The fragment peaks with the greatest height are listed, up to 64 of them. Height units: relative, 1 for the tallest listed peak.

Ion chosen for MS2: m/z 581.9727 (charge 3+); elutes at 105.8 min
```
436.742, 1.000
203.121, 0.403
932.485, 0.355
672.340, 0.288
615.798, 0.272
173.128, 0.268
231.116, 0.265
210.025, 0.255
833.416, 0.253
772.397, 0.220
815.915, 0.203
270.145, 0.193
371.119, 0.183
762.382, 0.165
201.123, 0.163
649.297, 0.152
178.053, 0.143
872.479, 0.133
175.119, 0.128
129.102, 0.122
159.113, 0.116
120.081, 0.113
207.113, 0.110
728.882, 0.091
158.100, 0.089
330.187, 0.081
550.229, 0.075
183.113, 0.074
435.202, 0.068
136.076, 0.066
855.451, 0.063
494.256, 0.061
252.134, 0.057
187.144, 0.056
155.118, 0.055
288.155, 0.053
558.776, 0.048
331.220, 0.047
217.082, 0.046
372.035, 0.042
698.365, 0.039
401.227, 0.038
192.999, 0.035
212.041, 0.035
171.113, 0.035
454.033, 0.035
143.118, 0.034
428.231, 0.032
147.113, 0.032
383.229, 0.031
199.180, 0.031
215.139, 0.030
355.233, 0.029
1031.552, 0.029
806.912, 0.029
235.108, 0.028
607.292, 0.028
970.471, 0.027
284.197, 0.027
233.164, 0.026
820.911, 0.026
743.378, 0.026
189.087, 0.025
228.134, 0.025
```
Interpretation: LSSLLNEDPAIMERR
Reliability: 99%
Calculated mass: 1742.8985 Da
Precursor mass error: -1.3 ppm
Precursor neutral mass: 1742.896 Da
Stretches of unproven order: P9-E13
Peak identities: y1 = 175.119, y2 = 331.220, y7 = 872.479, y7 2+ = 436.742, y8 2+ = 494.256, y9 2+ = 558.776, y10 2+ = 615.798, y11 2+ = 672.340, y12 2+ = 728.882, y13 2+ = 772.397, y14 2+ = 815.915, b2 = 201.123, b3 = 288.155, y7-NH3 = 855.451, y7-NH3 2+ = 428.231, y8-NH3 = 970.471, y14-H2O 2+ = 806.912, b2-H2O = 183.113, b3-H2O = 270.145, b4-H2O = 383.229, a2 = 173.128, internal-LN = 228.134, internal-PAIMER = 698.365

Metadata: The analysed material came from Arabidopsis thaliana. GFP-AGO1 was immunoprecipitated from Arabidopsis seedlings after 1 h heat stress at 37°C and its interacting proteins were identified by mass spectrometry. Enrichment was measured against Col-0 and GFP-only control IPs. The sample: material: seedlings, GFP immunoprecipitate. The protease here was trypsin. Acquisition was done on Q Exactive Plus.